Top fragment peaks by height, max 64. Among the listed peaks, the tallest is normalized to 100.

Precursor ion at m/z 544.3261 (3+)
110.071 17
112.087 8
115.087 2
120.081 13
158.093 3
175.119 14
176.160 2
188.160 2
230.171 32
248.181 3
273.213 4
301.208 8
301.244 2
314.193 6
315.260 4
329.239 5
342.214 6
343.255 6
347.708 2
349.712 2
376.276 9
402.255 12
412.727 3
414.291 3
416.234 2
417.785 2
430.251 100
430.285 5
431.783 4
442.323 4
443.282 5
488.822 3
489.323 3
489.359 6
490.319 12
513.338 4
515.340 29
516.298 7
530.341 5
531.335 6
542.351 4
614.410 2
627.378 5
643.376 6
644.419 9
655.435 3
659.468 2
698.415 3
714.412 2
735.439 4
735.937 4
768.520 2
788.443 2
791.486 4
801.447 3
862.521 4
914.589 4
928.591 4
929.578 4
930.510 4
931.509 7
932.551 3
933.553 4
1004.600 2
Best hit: [TMT6plex]-LSTIFAAAHNK[TMT6plex]
Reliability: 0.99
Chemical formula: C69[13C]8H125N17[15N]2O19
Mass error: -2.7 ppm
Bond coverage: 10 of 10
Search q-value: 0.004
Precursor neutral mass: 1629.956 Da
Residues the ladder does not order: none
Labelled peaks:
* 376.276 = y1
* 490.319 = y2
* 627.378 = y3
* 314.193 = y3++
* 698.415 = y4
* 349.712 = y4++
* 430.251 = y10+++
* 343.255 = b1
* 430.285 = b2
* 531.335 = b3
* 644.419 = b4
* 791.486 = b5
* 862.521 = b6
* 1004.600 = b8
* 315.260 = a1
* 110.071 = imm(H)
* 120.081 = imm(F)
* 230.171 = whole tag

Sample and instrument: The sample was sourced from Synechococcus elongatus PCC 7942 = FACHB-805. Conditions of this sample: strain: PCC 7942; time: dusk; extract: insoluble pellet fraction. The digesting enzyme was trypsin. Acquisition: HCD on Orbitrap Fusion Lumos.